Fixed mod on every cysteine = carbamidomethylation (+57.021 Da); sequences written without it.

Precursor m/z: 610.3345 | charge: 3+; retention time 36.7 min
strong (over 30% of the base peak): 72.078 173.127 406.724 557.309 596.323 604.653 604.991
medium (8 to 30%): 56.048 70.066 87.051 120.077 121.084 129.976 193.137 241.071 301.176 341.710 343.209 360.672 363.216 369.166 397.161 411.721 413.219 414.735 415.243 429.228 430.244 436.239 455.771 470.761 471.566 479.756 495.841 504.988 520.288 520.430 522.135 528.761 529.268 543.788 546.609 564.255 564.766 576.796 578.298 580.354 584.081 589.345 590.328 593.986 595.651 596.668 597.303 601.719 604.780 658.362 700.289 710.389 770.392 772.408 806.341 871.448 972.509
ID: NRKPDVFTVNGK[Carbamyl]SAPR [90%]
Mods: carbamylation on K12
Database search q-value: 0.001
Observed mass: 1827.982 Da
Explained peaks:
70.066 → imm. P
72.078 → imm. V
301.176 → y5 2+
343.209 → y3
413.219 → y4-NH3
429.228 → b7 2+
430.244 → y4
436.239 → y8 2+
470.761 → b8-H2O 2+
479.756 → b8 2+
520.288 → b9-H2O 2+
604.653 → p-NH3 3+
604.991 → p-NH3 3+ isotope
658.362 → y6
710.389 → b6
770.392 → b14-H2O 2+
772.408 → y7
972.509 → y9

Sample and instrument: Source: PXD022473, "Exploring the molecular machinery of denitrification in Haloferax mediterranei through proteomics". Taxon: Haloferax mediterranei ATCC 33500. The sample: strain: R-4 (ATCC 33500); material: membrane fraction (detergent micelles); genotype: wild type; treatment: anaerobic with 50 mM nitrate (denitrifying); time: 6 days anaerobic incubation; medium: 20% salt water with 0.5% yeast extract; extract: Triton X-100 solubilised membrane proteins; method: reversed-phase peptide LC, positive ESI QTOF, Auto MS/MS. Peptides were generated by digestion with trypsin. Fragmented using CID.